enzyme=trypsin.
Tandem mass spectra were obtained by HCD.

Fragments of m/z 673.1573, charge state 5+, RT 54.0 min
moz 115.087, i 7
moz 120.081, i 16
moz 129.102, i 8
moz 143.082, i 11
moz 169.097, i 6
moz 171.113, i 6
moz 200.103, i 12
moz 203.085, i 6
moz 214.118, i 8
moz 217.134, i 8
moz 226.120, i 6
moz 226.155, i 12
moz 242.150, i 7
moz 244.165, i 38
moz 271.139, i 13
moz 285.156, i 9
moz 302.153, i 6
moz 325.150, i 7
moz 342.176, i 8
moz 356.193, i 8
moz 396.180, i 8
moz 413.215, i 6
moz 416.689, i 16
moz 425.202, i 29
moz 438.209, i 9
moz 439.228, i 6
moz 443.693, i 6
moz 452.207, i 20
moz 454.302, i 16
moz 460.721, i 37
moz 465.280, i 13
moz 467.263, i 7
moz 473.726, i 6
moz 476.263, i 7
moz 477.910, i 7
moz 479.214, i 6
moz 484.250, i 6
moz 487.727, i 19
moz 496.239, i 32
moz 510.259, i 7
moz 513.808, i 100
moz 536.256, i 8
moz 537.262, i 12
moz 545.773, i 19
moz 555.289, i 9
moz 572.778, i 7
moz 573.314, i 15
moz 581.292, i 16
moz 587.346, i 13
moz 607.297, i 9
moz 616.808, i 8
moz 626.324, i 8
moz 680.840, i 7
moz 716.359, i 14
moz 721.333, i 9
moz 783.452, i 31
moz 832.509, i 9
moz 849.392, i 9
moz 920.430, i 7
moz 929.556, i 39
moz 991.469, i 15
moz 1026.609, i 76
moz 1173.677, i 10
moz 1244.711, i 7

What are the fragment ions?
y2 (244.165), y4 (454.302), y8 (832.509), y9 (929.556), y9++ (465.280), y10 (1026.609), y10++ (513.808), y11 (1173.677), y11++ (587.346), y12 (1244.711), y17+++ (573.314), b2 (143.082), b3 (271.139), b5 (536.256), b6 (607.297), b7 (721.333), b8 (849.392), b8++ (425.202), b9 (920.430), b9++ (460.721), b10 (991.469), b10++ (496.239), b11++ (545.773), b12++ (581.292), b13++ (616.808), b14++ (680.840), b15++ (716.359), y1-H2O (129.102), y2-H2O (226.155), b8-NH3++ (416.689), b9-NH3++ (452.207), b10-NH3++ (487.727), b11-NH3++ (537.262), b12-NH3++ (572.778), a2 (115.087), int AV (171.113), int AQ (200.103), int MA (203.085), int AAA (214.118), int PGA (226.120), int AAV (242.150), int AAAA (285.156), int VMA (302.153), int AAQA (342.176), int AFPP (413.215), int PGALH (476.263), imm(F) (120.081)

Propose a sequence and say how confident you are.
#1 AAQHQANQAAVAAQAAAAAATVMAFPPGALHPLPK [very high, 99%]

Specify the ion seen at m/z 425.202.
The peak at m/z 425.202 is the ion b8++, which here means the first 8 residues (AAQHQANQ), charge 2+.

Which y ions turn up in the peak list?
y2, y4, y8, y9, y10, y11, y12 and y17.

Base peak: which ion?
The ion observed at m/z 513.808 is y10++. It represents the last 10 residues (PPGALHPLPK), charge 2+.